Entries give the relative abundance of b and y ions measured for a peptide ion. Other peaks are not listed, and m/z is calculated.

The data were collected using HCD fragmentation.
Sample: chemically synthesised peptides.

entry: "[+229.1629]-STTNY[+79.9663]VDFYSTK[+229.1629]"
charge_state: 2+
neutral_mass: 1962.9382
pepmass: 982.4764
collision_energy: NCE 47
moz: [317.202,376.276,418.250,477.323,519.298,564.355,633.341,727.419,874.487,876.370,975.439,989.514,1090.466]
I: [100,70,58,35,40,38,74,14,11,13,4,4,11]
ion: ["b1","y1","b2","y2","b3","y3","b4","y4","y5","b5","b6","y6","b7"]

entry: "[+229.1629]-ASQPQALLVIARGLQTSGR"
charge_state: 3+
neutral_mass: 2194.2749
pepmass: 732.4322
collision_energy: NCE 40
moz: [175.119,232.140,301.207,319.172,388.239,420.220,437.746,473.265,516.298,529.807,548.279,579.341,613.351,635.883,661.363,692.425,718.384,727.944,739.456,741.409,767.967,791.973,812.446,824.509,840.499,888.538,904.529,925.530,939.062,945.522,948.045,982.578,1011.089,1038.615,1058.607,1137.683,1157.675,1250.767,1270.759,1383.843,1679.991]
I: [29,5,25,6,25,6,2,2,100,4,5,4,1,5,5,4,34,7,4,19,2,4,48,3,61,5,8,32,4,4,26,3,17,15,4,7,4,2,3,2,2]
ion: ["y1","y2","b1","y3","b2","y4","y8(2+)","y9(2+)","b3","y10(2+)","y5","y11(2+)","b4","y12(2+)","y6","y13(2+)","y7","y14(2+)","b12(2+)","b5","b13(2+)","y15(2+)","b6","b14(2+)","y16(2+)","b15(2+)","y17(2+)","b7","b16(2+)","y9","y18(2+)","b17(2+)","b18(2+)","b8","y10","b9","y11","b10","y12","y13","y16"]

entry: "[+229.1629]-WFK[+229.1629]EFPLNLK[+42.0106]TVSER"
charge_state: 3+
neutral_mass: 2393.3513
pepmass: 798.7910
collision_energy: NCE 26
moz: [175.119,391.194,416.250,437.753,460.792,490.262,525.313,591.310,598.847,599.843,647.373,673.377,703.915,760.937,761.415,817.479,874.499,902.532,953.056,988.542,990.062,1002.590,1049.618,1101.626,1110.627,1196.687,1198.679,1345.747]
I: [18,5,10,2,6,4,38,9,100,30,8,6,25,16,22,15,3,15,5,8,9,5,3,5,6,5,24,8]
ion: ["y1","y3","b1","y7(2+)","b3(2+)","y4","b4(2+)","y5","b5(2+)","y10(2+)","b6(2+)","y11(2+)","b7(2+)","b8(2+)","y6","b9(2+)","y7","b10(2+)","b11(2+)","y8","y14(2+)","b12(2+)","b4","y9","b14(2+)","b5","y10","y11"]

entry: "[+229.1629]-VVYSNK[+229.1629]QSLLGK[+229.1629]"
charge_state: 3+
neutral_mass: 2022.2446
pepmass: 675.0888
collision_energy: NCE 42
moz: [329.239,330.236,376.276,428.307,433.297,546.381,575.355,591.370,616.411,639.385,659.465,678.402,682.901,716.948,739.443,746.497,792.445,795.985,798.480,848.014,874.556,1277.762]
I: [100,10,29,56,71,45,11,23,6,13,19,12,29,12,12,33,10,5,12,20,14,5]
ion: ["b1","y4(2+)","y1","b2","y2","y3","b6(2+)","b3","y7(2+)","b7(2+)","y4","b4","b8(2+)","y9(2+)","b9(2+)","y5","b5","b10(2+)","y10(2+)","y11(2+)","y6","b7"]